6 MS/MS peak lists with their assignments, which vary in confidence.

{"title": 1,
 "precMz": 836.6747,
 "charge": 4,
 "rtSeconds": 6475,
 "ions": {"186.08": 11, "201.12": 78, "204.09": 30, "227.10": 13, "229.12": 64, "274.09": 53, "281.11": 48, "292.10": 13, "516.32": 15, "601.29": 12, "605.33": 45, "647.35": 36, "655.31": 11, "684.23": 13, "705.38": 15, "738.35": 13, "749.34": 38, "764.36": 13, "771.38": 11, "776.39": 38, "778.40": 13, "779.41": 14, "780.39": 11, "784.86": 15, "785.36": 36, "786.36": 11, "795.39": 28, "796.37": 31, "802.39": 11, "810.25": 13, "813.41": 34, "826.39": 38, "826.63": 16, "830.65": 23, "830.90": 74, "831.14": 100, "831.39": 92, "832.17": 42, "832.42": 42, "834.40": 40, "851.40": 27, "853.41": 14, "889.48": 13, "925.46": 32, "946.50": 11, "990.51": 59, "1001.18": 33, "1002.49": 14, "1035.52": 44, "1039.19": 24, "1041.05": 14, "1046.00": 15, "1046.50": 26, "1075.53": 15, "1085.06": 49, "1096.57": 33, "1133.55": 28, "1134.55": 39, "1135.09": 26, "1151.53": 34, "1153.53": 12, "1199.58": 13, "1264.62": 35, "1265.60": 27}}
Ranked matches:
#1 DLIDEGHAATQLVNQLHDVVVENNLSDKQK isolated at M+1 [55%]
#2 DLIDEGHAATQLVNQLHDVVVEN[Deamidated]NLSDKQK [15%]
#3 DLIDEGHAATQLVNQLHDVVVENN[Deamidated]LSDKQK [10%]
#4 DLIDEGHAATQ[Deamidated]LVNQLHDVVVENNLSDKQK [10%]
From protein: Replication factor C subunit 4 (RFC4, P35249); Location: 295-324; Measured neutral mass: 3342.670 Da (M+1 peak)
Ions assigned for the leading candidate:
- a2, 201.12
- b2, 229.12
- y5, 605.33
- precursor-NH3^4, 832.17
- precursor-NH3^4+i, 832.42
- b8, 851.40
- y8, 946.50
- y17^2, 990.51
- y27^3, 1001.18
- b19^2, 1035.52
- y9, 1075.53
- b20^2, 1085.06
- b11, 1151.53
- b12, 1264.62

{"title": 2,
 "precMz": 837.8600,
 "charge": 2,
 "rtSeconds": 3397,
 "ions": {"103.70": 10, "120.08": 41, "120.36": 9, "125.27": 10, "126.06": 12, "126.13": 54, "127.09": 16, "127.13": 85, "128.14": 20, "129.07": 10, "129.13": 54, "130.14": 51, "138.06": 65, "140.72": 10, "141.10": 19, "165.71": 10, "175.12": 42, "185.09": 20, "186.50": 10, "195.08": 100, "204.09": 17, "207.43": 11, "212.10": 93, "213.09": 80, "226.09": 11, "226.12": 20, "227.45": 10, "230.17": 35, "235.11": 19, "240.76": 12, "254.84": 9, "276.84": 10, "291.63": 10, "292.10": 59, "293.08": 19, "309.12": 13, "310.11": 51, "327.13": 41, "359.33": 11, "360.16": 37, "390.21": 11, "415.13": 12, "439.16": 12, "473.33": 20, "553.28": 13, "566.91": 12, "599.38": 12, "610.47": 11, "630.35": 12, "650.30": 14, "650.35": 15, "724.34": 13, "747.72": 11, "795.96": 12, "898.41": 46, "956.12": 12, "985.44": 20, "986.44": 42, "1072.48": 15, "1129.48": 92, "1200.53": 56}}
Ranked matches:
#1 NPDFAGSSSSGNYAGSR isolated at M+1 [90%]
Formula: C68H100N22O28; Monoisotopic mass: 1672.7077 Da; Explained intensity: 44%; From protein: Transmembrane channel-like protein 5 (TMC5, Q6UXY8); Location: 134-150; Measured neutral mass: 1673.705 Da (M+1 peak); Order taken from the database: N1-P2, G11-N12, A14-S16
Ions assigned:
- F immonium, 120.08
- y1, 175.12
- b2-NH3, 195.08
- b2, 212.10
- b3-H2O, 309.12
- b3-NH3, 310.11
- b3, 327.13
- internal PDF, 360.16
- y4, 390.21
- y5, 553.28
- y6-NH3, 650.30
- y7, 724.34
- y9, 898.41
- y10, 985.44
- y10+i, 986.44
- y11, 1072.48
- y12, 1129.48
- y13, 1200.53

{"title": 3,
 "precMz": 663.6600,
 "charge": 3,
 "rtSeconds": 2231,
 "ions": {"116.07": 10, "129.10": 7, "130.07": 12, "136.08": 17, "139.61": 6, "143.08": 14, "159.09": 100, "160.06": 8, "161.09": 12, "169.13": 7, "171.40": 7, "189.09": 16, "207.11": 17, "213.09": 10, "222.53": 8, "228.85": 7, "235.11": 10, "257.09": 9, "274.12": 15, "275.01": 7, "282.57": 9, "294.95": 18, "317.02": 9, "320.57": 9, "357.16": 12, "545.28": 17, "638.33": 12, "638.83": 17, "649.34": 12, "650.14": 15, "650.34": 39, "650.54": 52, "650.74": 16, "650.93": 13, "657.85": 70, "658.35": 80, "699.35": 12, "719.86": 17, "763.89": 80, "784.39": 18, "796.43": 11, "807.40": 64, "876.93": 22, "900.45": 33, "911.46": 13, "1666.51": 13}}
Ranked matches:
#1 STWSPDPIGHNPTHLSNK isolated at M+1 [90%]
Formula: C87H130N26O28; Monoisotopic mass: 1986.9548 Da; Explained intensity: 53%; From protein: Trinucleotide repeat-containing gene 6B protein (TNRC6B, Q9UPQ9); Location: 1567-1584; Measured neutral mass: 1987.958 Da (M+1 peak); Order taken from the database: S1-T2, P5-D6, P7-N11, P12-K18
Ions assigned:
- y1-H2O, 129.10
- W immonium, 159.09
- a2, 161.09
- b2, 189.09
- internal PD, 213.09
- internal WS, 274.12
- b3-H2O, 357.16
- y12-NH3^2, 649.34
- y12^2, 657.85
- y12^2+i, 658.35
- y14^2, 763.89
- y7, 796.43
- y15^2, 807.40
- y16^2, 900.45

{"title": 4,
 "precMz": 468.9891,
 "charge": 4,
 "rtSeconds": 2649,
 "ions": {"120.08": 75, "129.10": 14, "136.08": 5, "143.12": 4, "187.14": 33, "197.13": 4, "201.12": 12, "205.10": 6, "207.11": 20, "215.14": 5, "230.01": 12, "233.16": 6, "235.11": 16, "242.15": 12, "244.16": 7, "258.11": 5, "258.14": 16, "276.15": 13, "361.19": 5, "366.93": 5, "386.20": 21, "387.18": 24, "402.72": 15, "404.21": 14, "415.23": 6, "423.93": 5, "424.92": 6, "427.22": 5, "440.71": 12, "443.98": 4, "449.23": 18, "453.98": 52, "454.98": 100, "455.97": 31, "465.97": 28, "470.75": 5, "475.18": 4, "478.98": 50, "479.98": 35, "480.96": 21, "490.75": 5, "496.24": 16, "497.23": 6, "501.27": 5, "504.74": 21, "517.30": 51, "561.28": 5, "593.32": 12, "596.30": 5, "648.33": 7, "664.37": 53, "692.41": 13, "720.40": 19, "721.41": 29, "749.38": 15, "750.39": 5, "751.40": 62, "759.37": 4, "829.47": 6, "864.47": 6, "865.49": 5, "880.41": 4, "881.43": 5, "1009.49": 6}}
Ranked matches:
#1 KKEDFTMQISFLQEK isolated at M+1 [65%]
#2 KKEDFTMQ[Deamidated]ISFLQEK [25%]
The 1 Da shift has two readings: isotope or deamidation.
From protein: A-kinase anchor protein 9 (AKAP9, Q99996); Location: 290-304; Measured neutral mass: 1871.927 Da (M+1 peak)
Ions assigned for the leading candidate:
- F immonium, 120.08
- b2^2, 129.10
- y2-H2O, 258.14
- y2, 276.15
- y3-H2O, 386.20
- y3-NH3, 387.18
- y3, 404.21
- b7^2, 440.71
- b8-NH3^2, 496.24
- b4, 501.27
- b8^2, 504.74
- y4, 517.30
- b9^2, 561.28
- b10-NH3^2, 596.30
- b5, 648.33
- y5, 664.37
- b6, 749.38
- y6, 751.40
- y7, 864.47
- b7, 880.41

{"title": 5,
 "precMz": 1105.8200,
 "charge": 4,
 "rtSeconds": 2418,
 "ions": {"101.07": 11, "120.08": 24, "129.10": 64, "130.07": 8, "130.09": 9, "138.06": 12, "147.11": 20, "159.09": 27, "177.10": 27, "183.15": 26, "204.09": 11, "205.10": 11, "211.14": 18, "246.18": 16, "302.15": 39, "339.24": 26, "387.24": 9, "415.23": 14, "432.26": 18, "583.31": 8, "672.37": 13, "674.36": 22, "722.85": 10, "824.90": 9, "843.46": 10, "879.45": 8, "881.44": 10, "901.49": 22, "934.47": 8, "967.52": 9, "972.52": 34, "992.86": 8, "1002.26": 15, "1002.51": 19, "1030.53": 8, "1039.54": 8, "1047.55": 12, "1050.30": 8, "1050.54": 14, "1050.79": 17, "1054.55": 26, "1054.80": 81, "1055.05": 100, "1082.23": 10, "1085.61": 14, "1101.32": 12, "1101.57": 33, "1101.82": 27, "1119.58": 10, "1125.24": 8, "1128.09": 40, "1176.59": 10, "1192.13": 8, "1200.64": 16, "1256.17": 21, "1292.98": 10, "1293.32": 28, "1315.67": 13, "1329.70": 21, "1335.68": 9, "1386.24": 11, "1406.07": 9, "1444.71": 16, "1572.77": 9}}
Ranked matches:
#1 GFPIKEDFLEQSEQLFGAKPVSLTGKQEDDLANINQWVK isolated at M+1 [90%]
Formula: C200H308N50O63; Monoisotopic mass: 4418.2434 Da; Explained intensity: 86%; From protein: Alpha-2-antiplasmin (SERPINF2, P08697); Location: 171-209; Measured neutral mass: 4419.251 Da (M+1 peak); Order taken from the database: G1-F2, D7-F8, Q11-Q14, G17-A18, P20-T24, G25-K26, N33-I34, N35-Q36
Ions assigned:
- Q immonium, 101.07
- F immonium, 120.08
- y1-H2O, 129.10
- y1-NH3, 130.09
- y1, 147.11
- W immonium, 159.09
- a2, 177.10
- internal PI-CO, 183.15
- b2, 205.10
- internal PI, 211.14
- y2, 246.18
- b3, 302.15
- internal PIK, 339.24
- a4, 387.24
- b4, 415.23
- y3, 432.26
- internal PIKED, 583.31
- b6, 672.37
- y5, 674.36
- y12^2, 722.85
- b14^2, 824.90
- y15^2, 879.45
- b15^2, 881.44
- y7, 901.49
- b8, 934.47
- y8, 972.52
- b9-NH3, 1030.53
- b9, 1047.55
- y37^4, 1054.55
- y37^4+i, 1054.80
- y37^4+2i, 1055.05
- y9, 1085.61
- precursor-NH3^4, 1101.32
- precursor-NH3^4+i, 1101.57
- precursor-NH3^4+2i, 1101.82
- y20-NH3^2, 1119.58
- y20^2, 1128.09
- b10, 1176.59
- y21^2, 1192.13
- y10, 1200.64
- y23^2, 1256.17
- y34^3, 1292.98
- y34^3+i, 1293.32
- y11, 1315.67
- y24^2, 1329.70
- y35^3, 1335.68
- y25^2, 1386.24
- y12, 1444.71
- y13, 1572.77

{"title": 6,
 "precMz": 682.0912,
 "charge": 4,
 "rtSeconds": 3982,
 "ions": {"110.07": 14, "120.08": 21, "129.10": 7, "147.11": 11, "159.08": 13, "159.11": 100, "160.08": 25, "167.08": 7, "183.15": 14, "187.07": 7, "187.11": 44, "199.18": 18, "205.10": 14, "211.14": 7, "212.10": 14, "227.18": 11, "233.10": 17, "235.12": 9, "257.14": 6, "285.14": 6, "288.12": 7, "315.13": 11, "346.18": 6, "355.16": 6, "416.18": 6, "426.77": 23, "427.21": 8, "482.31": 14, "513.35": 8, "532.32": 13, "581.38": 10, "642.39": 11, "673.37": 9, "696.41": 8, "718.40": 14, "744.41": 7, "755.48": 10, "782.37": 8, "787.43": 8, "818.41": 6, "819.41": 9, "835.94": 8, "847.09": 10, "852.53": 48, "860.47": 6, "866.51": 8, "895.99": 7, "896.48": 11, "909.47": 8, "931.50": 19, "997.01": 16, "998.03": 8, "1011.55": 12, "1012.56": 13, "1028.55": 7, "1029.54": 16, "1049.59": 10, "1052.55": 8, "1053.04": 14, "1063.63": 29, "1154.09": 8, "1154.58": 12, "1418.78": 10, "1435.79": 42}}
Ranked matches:
#1 SVMTGEQMAAFHPSSTPNPLERPIK [99%]
Formula: C118H189N33O37S2; Monoisotopic mass: 2724.3364 Da; Explained intensity: 66%; From protein: Rho GTPase-activating protein 25 (ARHGAP25, P42331); Location: 25-49; Measured neutral mass: 2724.336 Da; Order taken from the database: S1-V2, M3-Q7, F11-H12, P13-T16, P17-N18, R22-I24
Ions assigned:
- H immonium, 110.07
- F immonium, 120.08
- y1-H2O, 129.10
- y1, 147.11
- internal TG, 159.08
- a2, 159.11
- internal PL-CO, 183.15
- internal GE, 187.07
- b2, 187.11
- internal MT-CO, 205.10
- internal PL, 211.14
- internal PN, 212.10
- internal MT, 233.10
- internal HP, 235.12
- internal FH-CO, 257.14
- internal FH, 285.14
- internal TGE, 288.12
- internal GEQ, 315.13
- internal TGEQ, 416.18
- y7^2, 426.77
- internal AAFH, 427.21
- y4, 513.35
- y9^2, 532.32
- y5, 642.39
- y13^2, 718.40
- y6, 755.48
- y23^3, 847.09
- y7, 852.53
- y15^2, 860.47
- y16^2, 895.99
- y17^2, 931.50
- y18^2, 997.01
- y9, 1063.63
- y13, 1435.79

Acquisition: The sample is from Homo sapiens. The proteins underwent trypsin digestion. Fragmentation by HCD.